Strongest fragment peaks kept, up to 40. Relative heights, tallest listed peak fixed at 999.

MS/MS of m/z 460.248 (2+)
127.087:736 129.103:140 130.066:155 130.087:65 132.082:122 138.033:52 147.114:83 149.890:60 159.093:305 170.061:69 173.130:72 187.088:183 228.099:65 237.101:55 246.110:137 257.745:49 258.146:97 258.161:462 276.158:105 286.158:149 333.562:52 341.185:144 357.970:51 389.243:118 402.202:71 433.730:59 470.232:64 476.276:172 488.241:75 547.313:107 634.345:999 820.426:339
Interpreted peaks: 147.11 (y1); 276.16 (y2); 389.24 (y3); 476.28 (y4); 547.31 (y5); 634.35 (y6); 820.43 (y7); 286.16 (b2); 129.10 (y1-H2O); 130.09 (y1-NH3); 258.15 (y2-H2O); 402.20 (y7-NH3^2+); 258.16 (a2); 228.10 (int(SAS-H2O)); 246.11 (int(SAS)); 159.09 (imm(W))
Peptide matches:
1. VWSASLEK	0.99
Formula: C42H66N10O13
Protein match: LOW QUALITY PROTEIN: baculoviral IAP repeat-containing protein 6-like (LOC113492500, A0A7E5VBV7)
Taxon: Trichoplusia ni
Observed mass: 918.481 Da
Residues whose order the peaks leave open: none

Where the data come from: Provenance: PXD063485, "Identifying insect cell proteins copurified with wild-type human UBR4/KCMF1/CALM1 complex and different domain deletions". Sample organism: Trichoplusia ni. Sample details: strain: High Five cells; material: purified recombinant human UBR4/KCMF1/CALM1 complex with copurified insect proteins; extract: HisTrap affinity and size-exclusion purification. The protease used was trypsin. Instrument: Orbitrap Exploris 480 (fragmentation by HCD).